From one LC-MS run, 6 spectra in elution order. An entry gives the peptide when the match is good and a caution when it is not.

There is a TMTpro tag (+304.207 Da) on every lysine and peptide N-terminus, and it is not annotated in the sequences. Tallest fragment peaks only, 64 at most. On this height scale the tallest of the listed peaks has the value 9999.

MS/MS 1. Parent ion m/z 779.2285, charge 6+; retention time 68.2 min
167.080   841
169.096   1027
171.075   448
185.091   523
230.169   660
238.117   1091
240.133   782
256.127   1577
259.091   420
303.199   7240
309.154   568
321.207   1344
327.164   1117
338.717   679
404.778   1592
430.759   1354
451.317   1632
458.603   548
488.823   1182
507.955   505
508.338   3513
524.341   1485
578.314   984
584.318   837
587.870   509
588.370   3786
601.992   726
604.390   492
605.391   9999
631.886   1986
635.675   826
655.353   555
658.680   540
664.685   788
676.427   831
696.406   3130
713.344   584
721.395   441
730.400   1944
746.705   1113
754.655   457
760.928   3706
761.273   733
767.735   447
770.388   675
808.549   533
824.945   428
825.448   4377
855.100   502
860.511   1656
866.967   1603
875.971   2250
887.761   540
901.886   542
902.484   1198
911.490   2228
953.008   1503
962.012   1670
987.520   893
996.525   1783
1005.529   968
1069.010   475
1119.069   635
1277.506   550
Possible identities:
1. AKPAAQSEEETATSPAASPTPQSAERS(+79.97)PSQEPSAPGK, 0.45
2. AKPAAQSEEETATSPAASPTPQSAERSPS(+79.97)QEPSAPGK, 0.15
3. AKPAAQSEEETATSPAASPTPQS(+79.97)AERSPSQEPSAPGK, 0.10
4. AKPAAQSEEETATSPAASPT(+79.97)PQSAERSPSQEPSAPGK, 0.05
The doubt is over which residue is modified.
Ion assignments, assuming the first:
167.080   841 SP-H2O internal
169.096   1027 PA internal
171.075   448 ?
185.091   523 SP internal
230.169   660 ?
238.117   1091 SPA-H2O internal
240.133   782 PAA internal
256.127   1577 SPA internal
259.091   420 EE internal
303.199   7240 y3++
309.154   568 TPQ-H2O internal
321.207   1344 ?
327.164   1117 TPQ internal
338.717   679 y4++
404.778   1592 b2++
430.759   1354 y6++
451.317   1632 y1+
458.603   548 ?
488.823   1182 b4++
507.955   505 ?
508.338   3513 y2+
524.341   1485 b5++
578.314   984 ?
584.318   837 ?
587.870   509 ?
588.370   3786 b6++
601.992   726 ?
604.390   492 ?
605.391   9999 y3+
631.886   1986 b7++
635.675   826 ?
655.353   555 ?
658.680   540 ?
664.685   788 ?
676.427   831 y4+
696.406   3130 b8++
713.344   584 ?
721.395   441 ?
730.400   1944 ?
746.705   1113 ?
754.655   457 ?
760.928   3706 b9++
761.273   733 ?
767.735   447 ?
770.388   675 ?
808.549   533 b2+
824.945   428 ?
825.448   4377 b10++
855.100   502 ?
860.511   1656 y6+
866.967   1603 b11-H2O++
875.971   2250 b11++
887.761   540 y23+++
901.886   542 ?
902.484   1198 b12-H2O++
911.490   2228 b12++
953.008   1503 b13-H2O++
962.012   1670 b13++
987.520   893 ?
996.525   1783 b14-H2O++
1005.529   968 b14++
1069.010   475 y17++
1119.069   635 y19-H3PO4++
1277.506   550 ?

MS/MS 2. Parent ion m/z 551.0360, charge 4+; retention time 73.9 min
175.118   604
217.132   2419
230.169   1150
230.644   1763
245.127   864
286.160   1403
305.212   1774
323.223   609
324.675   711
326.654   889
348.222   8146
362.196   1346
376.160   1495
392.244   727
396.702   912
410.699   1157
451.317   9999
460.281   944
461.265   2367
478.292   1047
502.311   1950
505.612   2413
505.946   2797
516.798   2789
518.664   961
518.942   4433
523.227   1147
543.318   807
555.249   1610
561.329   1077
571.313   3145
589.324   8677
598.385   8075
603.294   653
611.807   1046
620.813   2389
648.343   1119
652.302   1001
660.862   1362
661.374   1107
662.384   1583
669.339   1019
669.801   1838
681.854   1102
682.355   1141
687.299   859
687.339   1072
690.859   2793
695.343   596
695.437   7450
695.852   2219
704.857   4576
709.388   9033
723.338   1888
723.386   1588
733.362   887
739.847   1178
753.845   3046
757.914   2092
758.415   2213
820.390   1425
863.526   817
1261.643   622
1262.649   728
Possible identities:
1. SS(+79.97)QPPADRDPAPFK, 0.95
Mods: phosphorylation on S2
Calculated mass: 2200.1175 Da
Cleavages seen: 8 of 13
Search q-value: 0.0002
Stretches of unproven order: S2-Q3, A6-D9, P10-A11
Ion assignments:
175.118   604 ?
217.132   2419 PF-CO internal
230.169   1150 ?
230.644   1763 ?
245.127   864 PF internal
286.160   1403 ?
305.212   1774 tag ion
323.223   609 ?
324.675   711 ?
326.654   889 ?
348.222   8146 y3++
362.196   1346 ?
376.160   1495 ?
392.244   727 b1+
396.702   912 ?
410.699   1157 ?
451.317   9999 y1+
460.281   944 ?
461.265   2367 b2-H3PO4+
478.292   1047 ?
502.311   1950 ?
505.612   2413 y11+++
505.946   2797 y11+++ isotope
516.798   2789 ?
518.664   961 ?
518.942   4433 ?
523.227   1147 ?
543.318   807 ?
555.249   1610 PADRD internal
561.329   1077 ?
571.313   3145 ?
589.324   8677 b3-H3PO4+
598.385   8075 y2+
603.294   653 ?
611.807   1046 ?
620.813   2389 b9-H3PO4++
648.343   1119 ?
652.302   1001 PPADRD internal
660.862   1362 y9++
661.374   1107 ?
662.384   1583 ?
669.339   1019 b10-H3PO4++
669.801   1838 b9++
681.854   1102 ?
682.355   1141 ?
687.299   859 b3+
687.339   1072 ?
690.859   2793 ?
695.343   596 ?
695.437   7450 y3+
695.852   2219 ?
704.857   4576 b11-H3PO4++
709.388   9033 y10++
723.338   1888 ?
723.386   1588 ?
733.362   887 ?
739.847   1178 ?
753.845   3046 b11++
757.914   2092 y11++
758.415   2213 y11++ isotope
820.390   1425 ?
863.526   817 y5+
1261.643   622 ?
1262.649   728 ?

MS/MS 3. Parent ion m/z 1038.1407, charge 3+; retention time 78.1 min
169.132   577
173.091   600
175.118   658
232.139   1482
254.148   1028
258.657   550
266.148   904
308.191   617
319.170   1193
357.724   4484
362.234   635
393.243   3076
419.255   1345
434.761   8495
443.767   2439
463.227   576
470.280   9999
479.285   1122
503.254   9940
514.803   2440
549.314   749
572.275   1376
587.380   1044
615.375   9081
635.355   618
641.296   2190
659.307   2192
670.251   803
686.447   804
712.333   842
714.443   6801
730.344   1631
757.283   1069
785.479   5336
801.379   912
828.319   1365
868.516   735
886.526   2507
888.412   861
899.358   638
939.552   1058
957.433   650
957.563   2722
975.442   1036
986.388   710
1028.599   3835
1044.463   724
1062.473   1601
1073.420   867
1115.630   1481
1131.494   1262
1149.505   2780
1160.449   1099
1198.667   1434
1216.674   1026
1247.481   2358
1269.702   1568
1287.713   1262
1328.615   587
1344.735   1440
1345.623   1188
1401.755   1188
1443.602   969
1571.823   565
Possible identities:
1. GGPVVATAASTAGGTS(+79.97)PVSSSSAASS(+79.97)PSSGR, 0.95
2. GGPVVATAASTAGGT(+79.97)SPVSSSSAASS(+79.97)PSSGR, 0.05
The doubt is over which residue is modified.
Mods: phosphorylation on S16 and phosphorylation on S26
Calculated mass: 3111.4083 Da
Cleavages seen: 26 of 30
Stretches of unproven order: P3-V4, T15-S16, P17-V18, P27-S28
Ion assignments, assuming the first:
169.132   577 ?
173.091   600 AT internal
175.118   658 y1+
232.139   1482 y2+
254.148   1028 GPV internal
258.657   550 ?
266.148   904 ?
308.191   617 ?
319.170   1193 y3+
357.724   4484 ?
362.234   635 b1+
393.243   3076 ?
419.255   1345 b2+
434.761   8495 ?
443.767   2439 ?
463.227   576 ?
470.280   9999 ?
479.285   1122 ?
503.254   9940 y5+
514.803   2440 ?
549.314   749 ?
572.275   1376 y6-H3PO4+
587.380   1044 a4+
615.375   9081 b4+
635.355   618 ?
641.296   2190 ?
659.307   2192 y7-H3PO4+
670.251   803 y6+
686.447   804 a5+
712.333   842 ?
714.443   6801 b5+
730.344   1631 y8-H3PO4+
757.283   1069 y7+
785.479   5336 b6+
801.379   912 y9-H3PO4+
828.319   1365 y8+
868.516   735 b7-H2O+
886.526   2507 b7+
888.412   861 y10-H3PO4+
899.358   638 y9+
939.552   1058 b8-H2O+
957.433   650 ?
957.563   2722 b8+
975.442   1036 y11-H3PO4+
986.388   710 y10+
1028.599   3835 b9+
1044.463   724 ?
1062.473   1601 y12-H3PO4+
1073.420   867 y11+
1115.630   1481 b10+
1131.494   1262 ?
1149.505   2780 y13-H3PO4+
1160.449   1099 y12+
1198.667   1434 b11-H2O+
1216.674   1026 b11+
1247.481   2358 y13+
1269.702   1568 b12-H2O+
1287.713   1262 b12+
1328.615   587 ?
1344.735   1440 b13+
1345.623   1188 y15-H3PO4+
1401.755   1188 b14+
1443.602   969 y15+
1571.823   565 b16-H3PO4+

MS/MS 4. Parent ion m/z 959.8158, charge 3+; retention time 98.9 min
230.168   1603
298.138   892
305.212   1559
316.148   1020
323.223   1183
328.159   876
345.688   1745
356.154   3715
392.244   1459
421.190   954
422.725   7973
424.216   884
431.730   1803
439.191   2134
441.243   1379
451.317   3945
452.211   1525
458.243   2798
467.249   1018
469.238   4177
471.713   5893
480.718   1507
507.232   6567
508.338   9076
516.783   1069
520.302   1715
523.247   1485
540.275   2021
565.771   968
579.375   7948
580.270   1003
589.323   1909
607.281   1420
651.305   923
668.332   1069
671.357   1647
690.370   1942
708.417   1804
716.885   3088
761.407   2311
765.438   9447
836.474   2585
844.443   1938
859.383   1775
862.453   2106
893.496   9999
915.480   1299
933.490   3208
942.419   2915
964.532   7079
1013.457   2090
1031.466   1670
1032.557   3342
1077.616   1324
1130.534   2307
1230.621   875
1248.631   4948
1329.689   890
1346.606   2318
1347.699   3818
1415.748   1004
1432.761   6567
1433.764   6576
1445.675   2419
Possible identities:
1. SGAS(+79.97)TATAVTDVPSGNLAGAGEAGK, 0.90
2. SGAST(+79.97)ATAVTDVPSGNLAGAGEAGK, 0.10
The doubt is over which residue is modified.
Mods: phosphorylation on S4
Calculated mass: 2876.4414 Da
Cleavages seen: 16 of 24
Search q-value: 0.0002
Stretches of unproven order: G2-A3, S4-A6, T7-A8, T10-D11, P13-N16
Ion assignments, assuming the first:
230.168   1603 ?
298.138   892 VTD-H2O internal
305.212   1559 tag ion
316.148   1020 VTD internal
323.223   1183 ?
328.159   876 ?
345.688   1745 ?
356.154   3715 PSGN internal
392.244   1459 b1+
421.190   954 ?
422.725   7973 ?
424.216   884 ?
431.730   1803 ?
439.191   2134 ?
441.243   1379 ?
451.317   3945 y1+
452.211   1525 ?
458.243   2798 ?
467.249   1018 ?
469.238   4177 PSGNL internal
471.713   5893 ?
480.718   1507 ?
507.232   6567 ?
508.338   9076 y2+
516.783   1069 ?
520.302   1715 b3+
523.247   1485 ?
540.275   2021 PSGNLA internal
565.771   968 ?
579.375   7948 y3+
580.270   1003 ?
589.323   1909 b4-H3PO4+
607.281   1420 ?
651.305   923 ?
668.332   1069 ?
671.357   1647 ?
690.370   1942 b5-H3PO4+
708.417   1804 y4+
716.885   3088 y13++
761.407   2311 b6-H3PO4+
765.438   9447 y5+
836.474   2585 y6+
844.443   1938 ?
859.383   1775 b6+
862.453   2106 b7-H3PO4+
893.496   9999 y7+
915.480   1299 y17-NH3++
933.490   3208 b8-H3PO4+
942.419   2915 b7-H2O+
964.532   7079 y8+
1013.457   2090 b8-H2O+
1031.466   1670 b8+
1032.557   3342 b9-H3PO4+
1077.616   1324 y9+
1130.534   2307 b9+
1230.621   875 ?
1248.631   4948 b11-H3PO4+
1329.689   890 ?
1346.606   2318 b11+
1347.699   3818 b12-H3PO4+
1415.748   1004 y13-NH3+
1432.761   6567 y13+
1433.764   6576 y13+ isotope
1445.675   2419 b12+

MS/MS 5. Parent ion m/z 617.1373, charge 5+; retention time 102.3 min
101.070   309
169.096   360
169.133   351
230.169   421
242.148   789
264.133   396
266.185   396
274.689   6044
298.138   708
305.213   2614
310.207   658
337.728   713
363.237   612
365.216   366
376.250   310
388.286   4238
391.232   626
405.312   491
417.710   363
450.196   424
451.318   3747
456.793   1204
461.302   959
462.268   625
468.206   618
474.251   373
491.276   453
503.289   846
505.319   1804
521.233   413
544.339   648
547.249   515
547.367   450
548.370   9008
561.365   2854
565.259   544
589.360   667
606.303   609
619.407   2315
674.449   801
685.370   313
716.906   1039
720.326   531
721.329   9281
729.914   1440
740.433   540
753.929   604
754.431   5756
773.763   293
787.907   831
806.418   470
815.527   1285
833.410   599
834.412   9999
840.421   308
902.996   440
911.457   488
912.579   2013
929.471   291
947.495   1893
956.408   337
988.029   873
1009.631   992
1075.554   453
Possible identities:
1. ADDDIIQKPAETS(+79.97)PPPVAPK, 0.80
2. ADDDIIQKPAET(+79.97)SPPPVAPK, 0.15
The doubt is over which residue is modified.
Ion assignments, assuming the first:
101.070   309 imm. Q
169.096   360 PA internal
169.133   351 ?
230.169   421 ?
242.148   789 IQ internal
264.133   396 ?
266.185   396 ?
274.689   6044 y2++
298.138   708 PAE internal
305.213   2614 tag ion
310.207   658 y3++
337.728   713 ?
363.237   612 ?
365.216   366 PPVA internal
376.250   310 b1+
388.286   4238 ?
391.232   626 PPPV internal
405.312   491 ?
417.710   363 ?
450.196   424 ?
451.318   3747 y1+
456.793   1204 y6++
461.302   959 ?
462.268   625 PPPVA internal
468.206   618 ?
474.251   373 ?
491.276   453 b2+
503.289   846 ?
505.319   1804 y7++
521.233   413 ?
544.339   648 ?
547.249   515 ?
547.367   450 ?
548.370   9008 y2+
561.365   2854 QK internal
565.259   544 ?
589.360   667 ?
606.303   609 b3+
619.407   2315 y3+
674.449   801 IQK internal
685.370   313 ?
716.906   1039 ?
720.326   531 ?
721.329   9281 b4+
729.914   1440 ?
740.433   540 ?
753.929   604 ?
754.431   5756 b8++
773.763   293 ?
787.907   831 y12++
806.418   470 a5+
815.527   1285 y5+
833.410   599 ?
834.412   9999 b5+
840.421   308 ?
902.996   440 b11++
911.457   488 ?
912.579   2013 y6+
929.471   291 ?
947.495   1893 b6+
956.408   337 ?
988.029   873 b13-H3PO4++
1009.631   992 y7+
1075.554   453 b7+

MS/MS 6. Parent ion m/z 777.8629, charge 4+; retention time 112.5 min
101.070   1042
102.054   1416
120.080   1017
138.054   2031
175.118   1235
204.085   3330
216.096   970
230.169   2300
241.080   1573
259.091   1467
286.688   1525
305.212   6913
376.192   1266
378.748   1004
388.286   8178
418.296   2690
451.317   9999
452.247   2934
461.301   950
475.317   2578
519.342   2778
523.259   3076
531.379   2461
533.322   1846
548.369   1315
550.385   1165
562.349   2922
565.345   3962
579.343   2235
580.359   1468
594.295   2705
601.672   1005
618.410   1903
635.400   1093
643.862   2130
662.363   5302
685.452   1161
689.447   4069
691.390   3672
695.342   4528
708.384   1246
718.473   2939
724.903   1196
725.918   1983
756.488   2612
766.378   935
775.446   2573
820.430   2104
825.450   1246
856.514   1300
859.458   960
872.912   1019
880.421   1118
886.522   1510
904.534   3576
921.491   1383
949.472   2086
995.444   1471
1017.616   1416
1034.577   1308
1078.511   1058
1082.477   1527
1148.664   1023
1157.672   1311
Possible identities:
1. LDELQDKS(+79.97)ES(+79.97)LSDNATAFSNR, 0.85
Mods: phosphorylation on S8 and phosphorylation on S10
Calculated mass: 3107.4347 Da
Cleavages seen: 14 of 20
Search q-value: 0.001
Stretches of unproven order: Q5-K7, S8-L11, S19-N20
Ion assignments:
101.070   1042 imm. Q
102.054   1416 imm. E
120.080   1017 imm. F
138.054   2031 ?
175.118   1235 y1+
204.085   3330 ?
216.096   970 ?
230.169   2300 ?
241.080   1573 ?
259.091   1467 ?
286.688   1525 ?
305.212   6913 tag ion
376.192   1266 y3+
378.748   1004 ?
388.286   8178 ?
418.296   2690 b1+
451.317   9999 ?
452.247   2934 ?
461.301   950 ?
475.317   2578 ?
519.342   2778 ?
523.259   3076 y4+
531.379   2461 ?
533.322   1846 b2+
548.369   1315 ?
550.385   1165 ?
562.349   2922 ?
565.345   3962 ?
579.343   2235 ?
580.359   1468 ?
594.295   2705 y5+
601.672   1005 ?
618.410   1903 ?
635.400   1093 ?
643.862   2130 ?
662.363   5302 b3+
685.452   1161 ?
689.447   4069 ?
691.390   3672 ?
695.342   4528 y6+
708.384   1246 ?
718.473   2939 ?
724.903   1196 ?
725.918   1983 b7++
756.488   2612 ?
766.378   935 y7+
775.446   2573 b4+
820.430   2104 ?
825.450   1246 ?
856.514   1300 ?
859.458   960 ?
872.912   1019 ?
880.421   1118 y8+
886.522   1510 ?
904.534   3576 ?
921.491   1383 ?
949.472   2086 ?
995.444   1471 y9+
1017.616   1416 ?
1034.577   1308 ?
1078.511   1058 ?
1082.477   1527 y10+
1148.664   1023 ?
1157.672   1311 ?

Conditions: TMT-labelled peptides enriched for phosphopeptides (pS/pT/pY), fractionated, analysed by LC-MS with a 180 min gradient. Conditions of this sample: fraction: 5. Digestion of the proteins employed trypsin. Fragmentation | HCD.